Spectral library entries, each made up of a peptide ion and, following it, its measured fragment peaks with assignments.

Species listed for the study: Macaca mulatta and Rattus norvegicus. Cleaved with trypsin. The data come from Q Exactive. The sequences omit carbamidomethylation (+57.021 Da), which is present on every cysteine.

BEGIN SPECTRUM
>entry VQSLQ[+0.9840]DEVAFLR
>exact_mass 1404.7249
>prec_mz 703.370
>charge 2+
ProductMz intensity     label
=============================
  101.071         6    imm. Q
  102.055         7    imm. E
  104.053         4
  105.037         5
  110.071         7
  117.102        29
  120.080        13    imm. F
  129.102        21
  130.085         5
  136.075        21
  137.008        12
  147.112         9
  155.081         9
  168.980         4
  169.133         4
  173.128        13 internal-SL-CO
  175.118        15        y1
  185.091         4
  194.080         6
  197.128         4
  199.180        13
  200.138         4        a2
  201.123        10 internal-SL
  203.101         5
  211.107        22    b2-NH3
  215.138         6 internal-LQ[+0.9840]-CO
  227.175        12
  228.133        38        b2
  243.132         6 internal-LQ[+0.9840]
  249.159        14
  288.201         8        y2
  297.154        13    b3-H2O
  315.164        17        b3
  343.232         4
  356.216         8
  435.271        10        y3
  487.779         5
  506.307        14        y4
  564.316         9
  564.818        22
  605.375        15        y5
  609.306         6
  644.826         4 y11-H2O++
  645.323         5 y11-NH3++
  708.364        11
  734.416        19        y6
  820.443         4
  837.409         8
  849.442        30        y7
  854.416         4
  938.451        22
  960.478         5    y8-H2O
  974.548         5
  978.485        33        y8
 1030.571         4
 1051.540        11
 1091.567        22        y9
 1127.624         5
 1128.631        12
 1160.578         5
 1178.600       100       y10
 1180.586        15
 1289.630         8   y11-NH3
 1290.615         4
END SPECTRUM
Confidence in the match: 0.99

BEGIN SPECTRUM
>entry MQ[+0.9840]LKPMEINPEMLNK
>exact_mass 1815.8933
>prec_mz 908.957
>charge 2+
ProductMz intensity     label
=============================
  129.102       100    y1-H2O
  130.085         3    y1-NH3
  147.112         6        y1
  169.096         3
  186.123         9
  188.073         4
  197.163         4
  201.104         3 internal-PM-CO
  209.092         3 internal-PE-H2O
  214.117         4
  223.154         6
  226.117         6
  227.101        10 internal-PE
  228.133         3 internal-IN
  229.099         4 internal-PM
  233.094        15        a2
  242.185        51 internal-LK
  244.127         6    y2-NH3
  251.148         7
  260.105        17
  261.089        79        b2
  261.153        18        y2
  297.154         4
  347.180         3
  358.140        17 internal-PME
  373.188         4
  374.172        19        b3
  374.237         8        y3
  471.224        11 internal-PMEI
  472.173         4
  505.275        11        y4
  568.238         5
  585.267        14 internal-PMEIN
  586.257         7
  592.342         4
  599.317         5        b5
  658.322         4     y11++
  658.815         3
  683.272         4
  713.361         6    y6-H2O
  714.345         8    y6-NH3
  722.366         7     y12++
  731.372        39        y6
  811.360         7
  828.391         4    y7-NH3
  845.415        12        y7
  942.395         6
  958.497         7        y8
  959.485         4
  972.484         5        b8
 1023.526         5
 1055.482         6
 1086.527        12        b9
 1087.532        12        y9
 1218.578         6       y10
 1223.649         5
 1297.640         4
 1298.612         8   y11-NH3
 1299.597         6
 1312.621         4       b11
 1315.630        86       y11
 1443.693         7
 1566.765         6
 1567.742         5
END SPECTRUM
Confidence in the match: 0.98

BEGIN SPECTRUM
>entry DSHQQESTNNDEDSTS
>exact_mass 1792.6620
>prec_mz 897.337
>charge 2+
ProductMz intensity     label
=============================
  136.061         8
  143.081        13
  161.091        11
  171.076        30
  189.086        53    y2-H2O
  203.065        11        b2
  207.097        46        y2
  227.064         6 internal-DE-H2O
  229.092         5 internal-NN
  230.075        13 internal-ND
  240.097         5 internal-QE-H2O
  245.075        23 internal-DE
  258.107        43 internal-QE
  276.117        12    y3-H2O
  286.102        27
  294.126         9        y3
  304.107         9
  314.096        12
  322.112        11    b3-H2O
  340.124        27        b3
  344.119         8 internal-NND
  357.149        11
  360.103        12 internal-DED
  373.134        14
  386.163         5 internal-QQE
  391.144         5    y4-H2O
  456.130         5
  468.182        50        b4
  474.143        15 internal-NDED
  523.224         9 internal-HQQE
  532.193         5
  588.184         5
  596.240        62        b5
  610.255         9
  620.229         6 b11-NH3++
  626.204         9
  644.211         5
  697.285        12        a6
  707.270        10    b6-H2O
  708.259        12    b6-NH3
  725.282       100        b6
  759.244        12
  776.270         5
  777.270         5
  794.299        19     b14++
  799.383         8
  812.311        36        b7
  877.341        16
  895.352        27    b8-H2O
  913.368        20        b8
  967.444         5
 1009.400        11    b9-H2O
 1010.388         9    b9-NH3
 1027.404        25        b9
 1124.436         5
 1141.439        26       b10
 1239.457        15   b11-NH3
 1256.467        28       b11
 1368.479        10   b12-NH3
 1385.515        15       b12
 1483.513         9   b13-NH3
 1484.520        10 b13-NH3 iso1
 1500.535        16       b13
 1501.531        18  b13 iso1
END SPECTRUM
Confidence in the match: 0.99

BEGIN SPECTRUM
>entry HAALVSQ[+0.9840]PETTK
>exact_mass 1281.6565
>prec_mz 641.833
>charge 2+
ProductMz intensity     label
=============================
  101.071        15
  102.055        17    imm. E
  105.037         6
  110.071        70    imm. H
  115.086         6
  129.102       100    y1-H2O
  130.086        23    y1-NH3
  136.075         6
  143.117        28
  147.112        35        y1
  157.133        24 internal-AL-CO
  171.076         6
  171.112        15
  175.118        27
  181.108        36        a2
  185.091         7
  185.128        17 internal-AL
  197.128        12
  198.123        11
  209.103        87        b2
  225.098         6
  226.118        10
  227.101         6 internal-Q[+0.9840]P
  240.096         5
  241.080        12
  246.180         6
  248.159        15        y2
  259.093        12
  262.129        25    b3-H2O
  280.139        17        b3
  349.206        11        y3
  388.218        13
  388.721        15
  393.223        16        b4
  413.034        14
  414.231        15
  437.251        12
  485.775        22
  487.295        12
  492.294         7        b5
  533.818         6
  557.290        11    y5-H2O
  575.302        47        y5
  579.731         6
  598.330        11
  601.218        11
  607.336         6
  614.360        11
  624.332        16
  741.407        17
  742.415        26
  776.438         7
  791.371        18        y7
  841.454        23
  870.507         6
  873.482        17
  890.441        14        y8
  970.544        24
 1003.522        10        y9
 1066.621         6
 1074.567        27       y10
 1075.553        14
 1097.553        14
 1145.593        12       y11
END SPECTRUM
Confidence in the match: 0.98